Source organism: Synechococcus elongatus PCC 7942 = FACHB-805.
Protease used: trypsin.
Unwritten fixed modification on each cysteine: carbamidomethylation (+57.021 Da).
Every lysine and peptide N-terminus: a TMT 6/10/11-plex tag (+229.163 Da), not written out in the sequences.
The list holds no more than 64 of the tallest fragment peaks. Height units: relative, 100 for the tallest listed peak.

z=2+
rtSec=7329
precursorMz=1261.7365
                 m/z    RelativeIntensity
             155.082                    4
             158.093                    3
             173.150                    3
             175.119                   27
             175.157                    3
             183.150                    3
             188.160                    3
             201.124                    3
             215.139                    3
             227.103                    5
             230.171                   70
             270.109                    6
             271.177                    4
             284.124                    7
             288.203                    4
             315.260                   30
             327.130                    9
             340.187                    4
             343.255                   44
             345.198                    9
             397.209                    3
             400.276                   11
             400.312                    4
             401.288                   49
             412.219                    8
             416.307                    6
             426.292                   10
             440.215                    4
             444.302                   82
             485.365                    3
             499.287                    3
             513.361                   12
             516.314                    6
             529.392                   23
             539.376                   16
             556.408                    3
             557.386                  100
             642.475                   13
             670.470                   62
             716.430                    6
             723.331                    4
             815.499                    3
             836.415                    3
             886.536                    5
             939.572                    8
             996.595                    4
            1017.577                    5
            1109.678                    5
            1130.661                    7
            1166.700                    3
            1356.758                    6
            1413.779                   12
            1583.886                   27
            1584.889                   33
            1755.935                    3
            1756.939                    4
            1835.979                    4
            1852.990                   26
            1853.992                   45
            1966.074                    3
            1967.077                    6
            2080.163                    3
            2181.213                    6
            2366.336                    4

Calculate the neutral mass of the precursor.
Taking the proton mass 1.00728 off the m/z and then multiplying by 2 gives 2521.458 Da.

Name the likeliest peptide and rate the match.
  ITLLPGDGIGPEIMAVTVDILR (confidence 99%)

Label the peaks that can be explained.
y1 +R 175.119; y2 +L 288.203; y3 +I 401.288; y4 +D 516.314; y6 +TV 716.430; y7 +V 815.499; y8 +A 886.536; y9 +M 1017.577; y10 +I 1130.661; y12 +PE 1356.758; y13 +G 1413.779; y15 +GI 1583.886; y17 +GD 1755.935; y18 +P 1852.990; y19 +L 1966.074; b1 +I 343.255; b2 +T 444.302; b3 +L 557.386; b4 +L 670.470; b7 +PGD 939.572; b8 +G 996.595; b9 +I 1109.678; b10 +G 1166.700; y1-NH3 158.093; y2-NH3 271.177; y4-NH3 499.287; b2-H2O 426.292; b3-H2O 539.376; a1 315.260; a2 416.307; a3 529.392; a4 642.475; int(PG) 155.082; int(VT) 201.124; int(TL) 215.139; int(PE) 227.103; int(PGD) 270.109; int(GPE) 284.124; int(PGDG) 327.130; int(PEI) 340.187; int(IGPE) 397.209; int(PGDGI) 440.215; whole tag 230.171; y15 iso1 1584.889; y17 iso1 1756.939; y18 iso1 1853.992; y19 iso1 1967.077

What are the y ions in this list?
y1, y2, y3, y4, y6, y7, y8, y9, y10, y12, y13, y15, y17, y18 and y19.